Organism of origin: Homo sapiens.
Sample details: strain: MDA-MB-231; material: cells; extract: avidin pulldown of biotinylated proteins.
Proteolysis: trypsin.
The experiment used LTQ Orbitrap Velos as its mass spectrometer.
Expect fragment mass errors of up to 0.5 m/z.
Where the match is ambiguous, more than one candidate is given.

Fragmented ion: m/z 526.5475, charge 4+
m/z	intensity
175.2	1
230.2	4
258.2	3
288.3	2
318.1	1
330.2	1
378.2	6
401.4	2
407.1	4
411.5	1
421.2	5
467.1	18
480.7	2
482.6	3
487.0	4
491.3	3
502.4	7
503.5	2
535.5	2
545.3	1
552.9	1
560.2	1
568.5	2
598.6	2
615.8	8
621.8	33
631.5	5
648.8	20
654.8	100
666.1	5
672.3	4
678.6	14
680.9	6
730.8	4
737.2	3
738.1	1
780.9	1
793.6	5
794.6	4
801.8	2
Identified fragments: 401.4 -> y3; 502.4 -> y4; 503.5 -> y4 iso1; 621.8 -> y16(3+); 631.5 -> y5; 648.8 -> y17-18(3+) or y17-17(3+); 654.8 -> y17(3+); 737.2 -> b14(2+)
Proposed peptides:
  AAVGRPLDKH(+57.02)EGALETLLR (prob. 0.30)
  AAVGRPLDKHE(+57.02)GALETLLR (prob. 0.20)
  (+57.02)-AAVGRPLDKHEGALETLLR (prob. 0.10)
  AAVGRPLD(+57.02)KHEGALETLLR (prob. 0.05)
  another sequence or form (prob. 0.35)
Neutral mass: 2102.161 Da